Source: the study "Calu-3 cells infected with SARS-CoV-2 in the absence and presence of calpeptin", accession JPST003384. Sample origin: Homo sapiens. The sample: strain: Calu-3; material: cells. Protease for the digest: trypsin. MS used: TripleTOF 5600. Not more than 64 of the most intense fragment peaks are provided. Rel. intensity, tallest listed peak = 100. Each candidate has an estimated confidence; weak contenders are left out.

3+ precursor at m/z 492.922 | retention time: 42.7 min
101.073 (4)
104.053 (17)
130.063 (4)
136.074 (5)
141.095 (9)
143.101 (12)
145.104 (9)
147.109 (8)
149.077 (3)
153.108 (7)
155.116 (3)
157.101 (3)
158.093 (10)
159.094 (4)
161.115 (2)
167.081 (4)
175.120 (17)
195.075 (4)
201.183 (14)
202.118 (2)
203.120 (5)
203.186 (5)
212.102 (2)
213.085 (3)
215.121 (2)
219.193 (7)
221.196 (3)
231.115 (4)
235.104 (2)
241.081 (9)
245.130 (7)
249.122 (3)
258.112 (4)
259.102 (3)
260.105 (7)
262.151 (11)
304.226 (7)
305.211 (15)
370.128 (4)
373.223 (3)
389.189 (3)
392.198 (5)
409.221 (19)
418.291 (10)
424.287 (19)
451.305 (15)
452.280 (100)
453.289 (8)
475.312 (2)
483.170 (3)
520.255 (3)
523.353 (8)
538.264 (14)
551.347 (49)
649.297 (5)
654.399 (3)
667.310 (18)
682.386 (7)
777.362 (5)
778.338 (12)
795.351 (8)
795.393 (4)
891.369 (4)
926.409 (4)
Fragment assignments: 104.053 [Imm-M] | 158.093 [y1-NH3+] | 175.120 [y1+] | 203.120 [internal VM-CO] | 231.115 [internal VM] | 260.105 [internal MQ] | 262.151 [y2+] | 305.211 [cleaved tag] | 392.198 [y3-NH3+] | 409.221 [y3+] | 424.287 [a1+] | 452.280 [b1+] | 520.255 [y4-H2O+] | 523.353 [a2+] | 538.264 [y4+] | 551.347 [b2+] | 649.297 [y5-H2O+] | 654.399 [a3+] | 667.310 [y5+] | 682.386 [b3+] | 777.362 [y6-H2O+] | 778.338 [y6-NH3+] | 795.351 [y6+] | 926.409 [y7+]
Candidate sequences:
#1 (itraq8)-FVMQEEFSR - 99%
Calculated monoisotopic mass: 1475.7386 Da
Share of listed intensity explained: 63%
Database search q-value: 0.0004
Species: Homo sapiens
Precursor neutral mass: 1475.744 Da
Order taken from the database: none